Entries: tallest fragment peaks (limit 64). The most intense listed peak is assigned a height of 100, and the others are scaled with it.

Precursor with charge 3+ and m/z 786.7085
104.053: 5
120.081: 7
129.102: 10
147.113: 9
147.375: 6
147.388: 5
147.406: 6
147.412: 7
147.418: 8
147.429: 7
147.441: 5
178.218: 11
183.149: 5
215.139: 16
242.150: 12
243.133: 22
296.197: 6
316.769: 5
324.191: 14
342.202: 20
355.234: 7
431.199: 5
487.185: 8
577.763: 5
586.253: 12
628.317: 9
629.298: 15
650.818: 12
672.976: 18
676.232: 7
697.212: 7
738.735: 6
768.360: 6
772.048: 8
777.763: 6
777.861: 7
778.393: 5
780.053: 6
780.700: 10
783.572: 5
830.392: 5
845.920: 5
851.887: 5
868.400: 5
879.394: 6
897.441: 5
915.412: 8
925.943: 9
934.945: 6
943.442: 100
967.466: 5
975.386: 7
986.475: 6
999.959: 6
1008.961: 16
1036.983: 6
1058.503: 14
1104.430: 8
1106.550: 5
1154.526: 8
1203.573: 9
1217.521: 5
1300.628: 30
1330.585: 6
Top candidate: ELVMPEEMVPLGDSNSHSMKK [probable, 90%]
Mods: none
Precursor error: -1.2 ppm
Intensity explained: 51%
Measured neutral mass: 2357.104 Da
Peak annotations:
943.442,y17++
1300.628,y12
243.133,b2
342.202,b3
672.976,y18+++
1008.961,y18++
215.139,a2
324.191,b3-H2O
650.818,y12++
586.253,internal PEEMV
780.700,precursor-H2O+++
129.102,y1-H2O
147.113,y1
1203.573,y11
487.185,internal MPEE
999.959,y18-H2O++
104.053,imm(M)
830.392,y15++

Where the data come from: The fragmentation method was HCD. The sample consists of synthetic peptides.